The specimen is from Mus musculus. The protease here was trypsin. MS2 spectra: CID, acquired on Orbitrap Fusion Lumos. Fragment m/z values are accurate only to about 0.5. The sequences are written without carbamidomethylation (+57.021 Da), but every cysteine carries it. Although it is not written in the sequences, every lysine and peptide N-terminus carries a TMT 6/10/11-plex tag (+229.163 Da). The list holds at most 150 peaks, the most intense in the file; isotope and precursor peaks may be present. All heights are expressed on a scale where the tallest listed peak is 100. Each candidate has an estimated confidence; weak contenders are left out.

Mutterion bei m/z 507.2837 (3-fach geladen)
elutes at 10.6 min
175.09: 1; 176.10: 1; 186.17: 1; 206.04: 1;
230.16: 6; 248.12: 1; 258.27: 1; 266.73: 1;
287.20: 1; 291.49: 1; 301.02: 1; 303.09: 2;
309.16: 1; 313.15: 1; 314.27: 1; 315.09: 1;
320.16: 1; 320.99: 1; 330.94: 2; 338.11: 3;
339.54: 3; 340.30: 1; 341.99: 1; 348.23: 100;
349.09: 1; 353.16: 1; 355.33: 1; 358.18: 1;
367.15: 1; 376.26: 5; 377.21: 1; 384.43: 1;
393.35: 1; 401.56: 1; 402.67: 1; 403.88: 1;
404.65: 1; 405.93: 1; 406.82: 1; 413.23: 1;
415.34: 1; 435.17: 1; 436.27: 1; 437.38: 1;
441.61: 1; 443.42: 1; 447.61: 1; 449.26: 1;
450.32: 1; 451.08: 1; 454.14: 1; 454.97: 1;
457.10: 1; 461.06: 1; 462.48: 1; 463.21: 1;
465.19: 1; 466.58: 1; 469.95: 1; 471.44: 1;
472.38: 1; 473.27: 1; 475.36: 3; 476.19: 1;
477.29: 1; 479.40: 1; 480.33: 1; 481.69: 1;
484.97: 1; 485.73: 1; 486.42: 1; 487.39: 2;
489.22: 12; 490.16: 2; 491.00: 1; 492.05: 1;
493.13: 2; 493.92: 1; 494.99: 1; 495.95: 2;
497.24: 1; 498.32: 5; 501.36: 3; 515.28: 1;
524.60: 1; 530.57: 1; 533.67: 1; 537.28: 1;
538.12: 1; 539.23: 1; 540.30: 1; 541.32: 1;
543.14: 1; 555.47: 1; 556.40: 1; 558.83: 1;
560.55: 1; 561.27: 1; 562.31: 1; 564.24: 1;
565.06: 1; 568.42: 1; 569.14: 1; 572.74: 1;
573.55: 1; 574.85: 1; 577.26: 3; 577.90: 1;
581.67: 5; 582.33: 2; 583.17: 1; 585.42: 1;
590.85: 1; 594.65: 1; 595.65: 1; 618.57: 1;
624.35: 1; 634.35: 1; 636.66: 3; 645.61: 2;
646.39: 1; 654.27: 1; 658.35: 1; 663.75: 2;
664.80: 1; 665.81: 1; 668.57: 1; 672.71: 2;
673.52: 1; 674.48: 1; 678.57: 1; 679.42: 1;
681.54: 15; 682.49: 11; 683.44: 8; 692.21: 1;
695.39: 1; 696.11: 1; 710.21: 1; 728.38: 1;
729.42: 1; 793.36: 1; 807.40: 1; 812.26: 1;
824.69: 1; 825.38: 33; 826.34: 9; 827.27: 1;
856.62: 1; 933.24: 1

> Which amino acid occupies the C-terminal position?
It is lysine (K).

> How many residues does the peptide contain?
It has 8 residues.

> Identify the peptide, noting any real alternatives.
{"HSQQDYRK": "95%"}

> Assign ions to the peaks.
y1 +K = 376.26; y3²⁺ +YR = 348.23; y7²⁺ = 577.26; b3 +HSQ = 582.33; b5 +QD = 825.38; p-H2O³⁺ = 501.36; y1+i = 377.21; b3+i = 583.17; b5+i = 826.34

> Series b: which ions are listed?
b3 and b5.

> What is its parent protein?
Inositol 1,4,5-trisphosphate-gated calcium channel ITPR1 (Itpr1, P11881), residues 562 to 569 (shared; other genes: 1).

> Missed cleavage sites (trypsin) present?
Yes, 1; the enzyme did not cut after R7.